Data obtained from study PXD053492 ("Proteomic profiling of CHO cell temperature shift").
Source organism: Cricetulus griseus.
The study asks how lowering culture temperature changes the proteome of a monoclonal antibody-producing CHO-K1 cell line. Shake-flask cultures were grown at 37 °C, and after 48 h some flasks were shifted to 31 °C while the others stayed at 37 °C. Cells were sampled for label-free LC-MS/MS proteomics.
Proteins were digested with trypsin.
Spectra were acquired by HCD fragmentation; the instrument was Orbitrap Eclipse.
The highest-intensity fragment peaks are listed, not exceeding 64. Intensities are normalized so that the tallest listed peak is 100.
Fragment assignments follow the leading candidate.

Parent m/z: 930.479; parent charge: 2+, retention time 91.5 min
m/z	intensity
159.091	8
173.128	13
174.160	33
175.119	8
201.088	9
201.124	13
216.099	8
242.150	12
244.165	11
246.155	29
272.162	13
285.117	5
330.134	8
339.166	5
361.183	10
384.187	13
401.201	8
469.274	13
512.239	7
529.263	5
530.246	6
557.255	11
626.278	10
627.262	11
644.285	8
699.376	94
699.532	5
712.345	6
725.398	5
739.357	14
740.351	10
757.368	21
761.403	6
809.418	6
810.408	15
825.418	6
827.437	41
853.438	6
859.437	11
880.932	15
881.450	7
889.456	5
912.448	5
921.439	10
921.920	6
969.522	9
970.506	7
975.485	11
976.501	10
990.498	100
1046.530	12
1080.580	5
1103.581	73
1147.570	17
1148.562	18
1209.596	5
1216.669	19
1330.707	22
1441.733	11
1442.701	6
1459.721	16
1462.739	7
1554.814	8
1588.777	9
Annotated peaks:
175.119  y(1) +R
246.155  y(2) +A
361.183  y(3) +D
699.376  y(6) +PQL
827.437  y(7) +Q
990.498  y(8) +Y
1103.581  y(9) +L
1216.669  y(10) +L
1330.707  y(11) +N
1588.777  y(13) +EE
201.124  b(2) +SL
272.162  b(3) +A
401.201  b(4) +E
530.246  b(5) +E
644.285  b(6) +N
757.368  b(7) +L
809.418  y(7)-18
810.408  y(7)-17
1441.733  y(12)-18
1442.701  y(12)-17
512.239  b(5)-18
626.278  b(6)-18
627.262  b(6)-17
739.357  b(7)-18
740.351  b(7)-17
853.438  b(8)-17
173.128  a(2)
244.165  a(3)
201.088  AE internal
242.150  QL internal
Best hit: SLAEENLLYQPQLDAR, high, 99%
Mods: none
Molecular formula: C81H130N22O28
Calculated mass: 1858.9425 Da
Intensity explained: 66%
Backbone bonds with an ion: 12 of 15
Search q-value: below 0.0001
Neutral mass: 1858.943 Da
Residues the ladder does not order: S1-L2, P11-L13